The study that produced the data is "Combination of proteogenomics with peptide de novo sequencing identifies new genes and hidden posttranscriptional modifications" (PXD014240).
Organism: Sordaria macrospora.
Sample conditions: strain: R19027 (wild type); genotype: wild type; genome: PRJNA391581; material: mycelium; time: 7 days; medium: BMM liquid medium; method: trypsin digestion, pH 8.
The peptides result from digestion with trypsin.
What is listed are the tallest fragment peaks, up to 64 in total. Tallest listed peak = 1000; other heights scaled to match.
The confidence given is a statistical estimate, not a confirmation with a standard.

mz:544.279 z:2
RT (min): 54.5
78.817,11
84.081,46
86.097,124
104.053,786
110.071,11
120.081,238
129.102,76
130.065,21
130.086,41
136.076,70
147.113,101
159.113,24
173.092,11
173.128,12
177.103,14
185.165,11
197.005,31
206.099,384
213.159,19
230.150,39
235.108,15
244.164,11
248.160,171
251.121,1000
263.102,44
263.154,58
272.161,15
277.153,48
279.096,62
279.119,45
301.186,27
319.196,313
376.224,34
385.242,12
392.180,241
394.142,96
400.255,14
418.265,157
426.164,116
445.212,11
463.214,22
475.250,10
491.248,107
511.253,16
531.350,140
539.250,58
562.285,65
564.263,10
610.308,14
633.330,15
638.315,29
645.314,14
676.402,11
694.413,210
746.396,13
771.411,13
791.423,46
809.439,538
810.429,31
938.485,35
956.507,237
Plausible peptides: {"MFDYLVATK": "very strong"}
PTMs: none
Intensity explained: 86%
Bond coverage: 8 of 8
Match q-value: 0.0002
Protein: Aconitate hydratase, mitochondrial (SMACR_03518, A0A8S9A201)
Location: 307-315
Species: Sordaria macrospora
Observed mass: 1086.543 Da
Matched peaks:
* 84.081 = Imm-K-NH3
* 86.097 = Imm-L/I
* 104.053 = Imm-M
* 120.081 = Imm-F
* 129.102 = y1-H2O
* 130.086 = y1-NH3
* 136.076 = Imm-Y
* 147.113 = y1
* 173.092 = AT internal
* 185.165 = LV-CO internal
* 213.159 = LV internal
* 230.150 = y2-H2O
* 235.108 = FD-CO internal
* 248.160 = y2
* 251.121 = a2
* 263.102 = FD internal
* 272.161 = VAT internal
* 277.153 = YL internal
* 279.096 = DY internal
* 279.119 = b2
* 301.186 = y3-H2O
* 319.196 = y3
* 376.224 = YLV internal
* 385.242 = LVAT internal
* 392.180 = DYL internal
* 394.142 = b3
* 400.255 = y4-H2O
* 418.265 = y4
* 426.164 = FDY internal
* 491.248 = DYLV internal
* 531.350 = y5
* 539.250 = FDYL internal
* 676.402 = y6-H2O
* 694.413 = y6
* 791.423 = y7-H2O
* 809.439 = y7
* 956.507 = y8